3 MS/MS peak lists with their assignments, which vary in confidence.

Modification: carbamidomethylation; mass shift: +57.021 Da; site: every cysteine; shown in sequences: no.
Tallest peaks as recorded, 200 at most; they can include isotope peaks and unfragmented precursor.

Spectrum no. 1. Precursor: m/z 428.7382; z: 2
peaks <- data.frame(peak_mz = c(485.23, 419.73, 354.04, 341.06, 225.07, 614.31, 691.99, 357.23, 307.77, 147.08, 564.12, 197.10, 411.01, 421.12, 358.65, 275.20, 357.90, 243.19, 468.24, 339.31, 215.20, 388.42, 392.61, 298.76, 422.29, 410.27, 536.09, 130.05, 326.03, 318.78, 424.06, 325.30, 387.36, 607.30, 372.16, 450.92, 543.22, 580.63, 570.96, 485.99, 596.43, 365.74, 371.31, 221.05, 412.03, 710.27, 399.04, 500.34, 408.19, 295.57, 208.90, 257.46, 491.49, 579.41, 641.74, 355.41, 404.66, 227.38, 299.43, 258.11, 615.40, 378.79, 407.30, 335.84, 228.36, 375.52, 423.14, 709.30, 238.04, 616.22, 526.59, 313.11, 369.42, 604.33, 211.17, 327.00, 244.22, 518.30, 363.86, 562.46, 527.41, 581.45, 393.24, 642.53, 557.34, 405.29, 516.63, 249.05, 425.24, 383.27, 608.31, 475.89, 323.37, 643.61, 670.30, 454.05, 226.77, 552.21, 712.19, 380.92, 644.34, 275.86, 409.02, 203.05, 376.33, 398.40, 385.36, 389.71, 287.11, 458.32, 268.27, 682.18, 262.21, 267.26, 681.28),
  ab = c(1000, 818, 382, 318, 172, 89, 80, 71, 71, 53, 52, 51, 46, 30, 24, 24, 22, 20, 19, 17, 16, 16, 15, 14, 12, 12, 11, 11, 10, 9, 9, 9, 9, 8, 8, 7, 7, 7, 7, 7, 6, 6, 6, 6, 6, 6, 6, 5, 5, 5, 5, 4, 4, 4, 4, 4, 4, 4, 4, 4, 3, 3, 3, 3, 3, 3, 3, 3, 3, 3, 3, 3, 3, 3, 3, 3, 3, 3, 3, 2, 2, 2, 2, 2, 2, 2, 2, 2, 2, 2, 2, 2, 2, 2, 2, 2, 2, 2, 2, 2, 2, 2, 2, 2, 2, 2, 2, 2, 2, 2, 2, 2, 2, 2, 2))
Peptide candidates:
* EIEPLQK, very likely, 90%
Identified fragments: 147.08 is y1, 275.20 is y2, 485.23 is y4, 614.31 is y5, 307.77 is y5^2+, 225.07 is b2-H2O, 354.04 is b3-H2O, 419.73 is precursor-H2O^2+, 615.40 is y5 13C

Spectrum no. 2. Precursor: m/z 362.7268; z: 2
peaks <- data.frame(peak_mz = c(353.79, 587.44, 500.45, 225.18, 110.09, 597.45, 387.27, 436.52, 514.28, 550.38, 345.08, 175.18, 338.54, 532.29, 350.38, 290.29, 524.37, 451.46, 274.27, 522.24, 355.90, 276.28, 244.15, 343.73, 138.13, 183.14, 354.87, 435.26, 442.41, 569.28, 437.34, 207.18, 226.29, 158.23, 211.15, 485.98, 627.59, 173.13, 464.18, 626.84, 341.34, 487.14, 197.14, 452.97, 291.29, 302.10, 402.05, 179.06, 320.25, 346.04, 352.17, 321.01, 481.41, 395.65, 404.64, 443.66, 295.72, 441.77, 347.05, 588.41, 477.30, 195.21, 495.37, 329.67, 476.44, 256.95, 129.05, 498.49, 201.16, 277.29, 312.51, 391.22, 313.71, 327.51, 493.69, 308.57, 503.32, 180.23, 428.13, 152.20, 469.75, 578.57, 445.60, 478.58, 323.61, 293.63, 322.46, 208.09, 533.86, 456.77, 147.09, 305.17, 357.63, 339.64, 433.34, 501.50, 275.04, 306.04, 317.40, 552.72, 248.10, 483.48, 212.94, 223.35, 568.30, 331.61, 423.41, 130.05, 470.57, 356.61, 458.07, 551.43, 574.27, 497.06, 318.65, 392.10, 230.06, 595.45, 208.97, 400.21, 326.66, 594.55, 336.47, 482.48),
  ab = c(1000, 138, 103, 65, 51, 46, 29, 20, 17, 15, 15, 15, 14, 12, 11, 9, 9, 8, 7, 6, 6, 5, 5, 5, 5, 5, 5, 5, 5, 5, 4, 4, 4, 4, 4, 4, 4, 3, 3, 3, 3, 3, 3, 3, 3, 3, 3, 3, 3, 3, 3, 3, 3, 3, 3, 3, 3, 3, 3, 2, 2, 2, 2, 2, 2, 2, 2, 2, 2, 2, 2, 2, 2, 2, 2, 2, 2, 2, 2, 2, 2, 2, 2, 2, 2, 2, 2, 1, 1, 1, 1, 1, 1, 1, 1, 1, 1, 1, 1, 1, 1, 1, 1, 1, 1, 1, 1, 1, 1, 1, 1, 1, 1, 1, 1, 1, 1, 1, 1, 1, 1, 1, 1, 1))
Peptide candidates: no reliable match

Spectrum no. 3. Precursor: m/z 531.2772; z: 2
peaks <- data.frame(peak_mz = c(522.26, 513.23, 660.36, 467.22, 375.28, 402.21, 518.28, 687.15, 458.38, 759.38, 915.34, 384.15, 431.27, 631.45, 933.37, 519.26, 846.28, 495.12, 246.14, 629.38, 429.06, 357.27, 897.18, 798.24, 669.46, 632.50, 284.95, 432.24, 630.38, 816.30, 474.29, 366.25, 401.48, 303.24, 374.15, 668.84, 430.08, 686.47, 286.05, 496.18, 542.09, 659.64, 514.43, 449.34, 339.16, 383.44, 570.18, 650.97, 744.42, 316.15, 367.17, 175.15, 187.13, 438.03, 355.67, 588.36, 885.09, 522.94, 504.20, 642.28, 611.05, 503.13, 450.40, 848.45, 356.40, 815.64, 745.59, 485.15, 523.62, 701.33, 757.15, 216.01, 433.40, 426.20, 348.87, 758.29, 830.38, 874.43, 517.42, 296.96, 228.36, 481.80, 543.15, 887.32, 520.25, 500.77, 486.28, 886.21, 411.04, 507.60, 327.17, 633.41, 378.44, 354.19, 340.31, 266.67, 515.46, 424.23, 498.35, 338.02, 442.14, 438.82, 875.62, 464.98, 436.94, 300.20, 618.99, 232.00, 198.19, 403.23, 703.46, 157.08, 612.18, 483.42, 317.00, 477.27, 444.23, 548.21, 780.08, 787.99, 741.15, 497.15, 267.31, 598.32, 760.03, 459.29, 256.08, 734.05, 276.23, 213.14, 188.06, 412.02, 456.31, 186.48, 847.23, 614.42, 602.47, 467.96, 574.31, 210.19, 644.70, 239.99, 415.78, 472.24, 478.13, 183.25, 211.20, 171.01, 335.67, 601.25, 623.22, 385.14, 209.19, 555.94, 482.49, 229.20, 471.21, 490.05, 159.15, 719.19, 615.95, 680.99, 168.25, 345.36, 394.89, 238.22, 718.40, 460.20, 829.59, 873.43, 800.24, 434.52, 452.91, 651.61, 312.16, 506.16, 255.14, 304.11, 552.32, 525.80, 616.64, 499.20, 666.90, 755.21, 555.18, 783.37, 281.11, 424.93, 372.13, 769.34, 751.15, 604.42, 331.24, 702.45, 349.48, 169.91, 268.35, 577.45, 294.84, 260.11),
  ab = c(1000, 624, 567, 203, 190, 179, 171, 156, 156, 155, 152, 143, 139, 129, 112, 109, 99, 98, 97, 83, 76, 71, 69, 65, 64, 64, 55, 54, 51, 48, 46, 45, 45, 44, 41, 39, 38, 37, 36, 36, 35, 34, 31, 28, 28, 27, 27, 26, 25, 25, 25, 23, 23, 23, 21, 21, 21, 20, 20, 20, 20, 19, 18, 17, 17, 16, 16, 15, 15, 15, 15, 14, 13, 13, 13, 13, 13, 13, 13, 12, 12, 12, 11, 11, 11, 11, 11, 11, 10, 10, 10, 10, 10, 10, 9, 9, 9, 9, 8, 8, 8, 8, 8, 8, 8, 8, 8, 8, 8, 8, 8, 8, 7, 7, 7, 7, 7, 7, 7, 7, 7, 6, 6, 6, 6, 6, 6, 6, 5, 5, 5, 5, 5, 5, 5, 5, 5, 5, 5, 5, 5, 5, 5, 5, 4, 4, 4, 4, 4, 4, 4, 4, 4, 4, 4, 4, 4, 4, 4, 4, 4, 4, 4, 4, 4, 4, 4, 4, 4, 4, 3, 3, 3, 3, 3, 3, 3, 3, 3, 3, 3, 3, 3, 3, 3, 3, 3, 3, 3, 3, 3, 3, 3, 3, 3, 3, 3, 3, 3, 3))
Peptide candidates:
* GASSVEGVEVK, near certain, 98%
Identified fragments: 246.14 is y2, 375.28 is y3, 474.29 is y4, 660.36 is y6, 759.38 is y7, 846.28 is y8, 933.37 is y9, 467.22 is y9^2+, 303.24 is b4, 402.21 is b5, 588.36 is b7, 687.15 is b8, 816.30 is b9, 915.34 is b10, 357.27 is y3-H2O, 642.28 is y6-H2O, 458.38 is y9-H2O^2+, 284.95 is b4-H2O, 384.15 is b5-H2O, 513.23 is b6-H2O, 570.18 is b7-H2O, 798.24 is b9-H2O, 522.26 is precursor-H2O^2+, 385.14 is b5-H2O 13C, 403.23 is b5 13C, 514.43 is b6-H2O 13C, 847.23 is y8 13C

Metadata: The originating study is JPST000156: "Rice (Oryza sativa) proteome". Species: Oryza sativa. Digestion: trypsin. The measurements were made on LTQ Orbitrap. Fragment masses are of low resolution, good to about 0.5 m/z.